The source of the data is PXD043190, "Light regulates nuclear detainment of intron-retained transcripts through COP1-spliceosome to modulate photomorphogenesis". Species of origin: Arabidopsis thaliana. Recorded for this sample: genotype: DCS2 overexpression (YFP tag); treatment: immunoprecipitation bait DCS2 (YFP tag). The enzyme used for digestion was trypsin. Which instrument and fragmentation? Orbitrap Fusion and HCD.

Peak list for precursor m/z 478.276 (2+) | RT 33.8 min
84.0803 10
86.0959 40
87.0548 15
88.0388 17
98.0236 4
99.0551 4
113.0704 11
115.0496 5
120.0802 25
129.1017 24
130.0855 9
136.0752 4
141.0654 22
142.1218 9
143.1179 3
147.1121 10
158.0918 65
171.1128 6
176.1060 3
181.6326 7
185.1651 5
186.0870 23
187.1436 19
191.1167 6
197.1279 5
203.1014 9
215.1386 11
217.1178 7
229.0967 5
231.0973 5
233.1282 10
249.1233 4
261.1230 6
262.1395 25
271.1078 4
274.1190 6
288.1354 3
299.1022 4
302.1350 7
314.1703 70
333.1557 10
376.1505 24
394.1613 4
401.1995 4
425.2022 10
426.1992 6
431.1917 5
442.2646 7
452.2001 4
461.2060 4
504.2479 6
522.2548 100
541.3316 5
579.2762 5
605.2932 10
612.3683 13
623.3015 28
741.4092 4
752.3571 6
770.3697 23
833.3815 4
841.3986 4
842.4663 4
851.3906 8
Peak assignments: imm(K-NH3) 84.08 | imm(L/I) 86.10 | a2 187.14 | b2-H2O 197.13 | b2 215.14 | y2 217.12 | int. TEA 302.14 | y3 314.17 | int. TEAV 401.20 | y4 442.26 | y5 541.33 | y6 612.37 | y7 741.41 | y8 842.47
Ranking:
- ITEAVKPPT (prob. 0.99)
PTMs: none; Theoretical neutral mass: 954.5386 Da; Bonds covered: 7 of 8; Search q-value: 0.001; Precursor neutral mass: 954.537 Da; Termini: one end was not made by the enzyme; Stretches of unproven order: P8-T9